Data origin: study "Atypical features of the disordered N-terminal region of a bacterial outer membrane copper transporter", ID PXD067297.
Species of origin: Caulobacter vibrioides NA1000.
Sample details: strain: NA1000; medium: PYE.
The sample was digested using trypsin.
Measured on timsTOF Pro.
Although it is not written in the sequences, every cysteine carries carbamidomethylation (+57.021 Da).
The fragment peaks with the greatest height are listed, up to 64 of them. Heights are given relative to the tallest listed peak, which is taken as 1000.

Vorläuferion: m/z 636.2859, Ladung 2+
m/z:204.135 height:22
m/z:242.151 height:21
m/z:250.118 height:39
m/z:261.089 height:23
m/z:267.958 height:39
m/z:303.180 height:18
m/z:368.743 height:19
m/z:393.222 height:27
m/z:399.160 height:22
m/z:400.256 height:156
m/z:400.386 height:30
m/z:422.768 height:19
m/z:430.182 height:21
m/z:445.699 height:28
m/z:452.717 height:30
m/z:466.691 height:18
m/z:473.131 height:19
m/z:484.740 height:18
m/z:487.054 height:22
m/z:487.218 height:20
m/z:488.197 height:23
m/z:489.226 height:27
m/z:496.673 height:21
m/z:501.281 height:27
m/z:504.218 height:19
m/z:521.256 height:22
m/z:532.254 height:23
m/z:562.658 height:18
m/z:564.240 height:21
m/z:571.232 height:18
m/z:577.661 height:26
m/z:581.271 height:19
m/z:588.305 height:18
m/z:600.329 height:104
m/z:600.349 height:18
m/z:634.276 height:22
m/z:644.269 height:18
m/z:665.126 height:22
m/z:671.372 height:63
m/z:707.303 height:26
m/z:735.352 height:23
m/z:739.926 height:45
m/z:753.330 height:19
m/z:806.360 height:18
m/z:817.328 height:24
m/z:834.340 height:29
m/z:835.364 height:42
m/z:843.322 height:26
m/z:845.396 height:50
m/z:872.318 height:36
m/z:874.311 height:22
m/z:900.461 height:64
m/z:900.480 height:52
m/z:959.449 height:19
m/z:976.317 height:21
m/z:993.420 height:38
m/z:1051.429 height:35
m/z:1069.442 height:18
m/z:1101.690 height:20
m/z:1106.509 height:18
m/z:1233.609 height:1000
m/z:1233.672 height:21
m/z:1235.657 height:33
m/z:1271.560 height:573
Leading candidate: no reliable match
Measured neutral mass: 1270.557 Da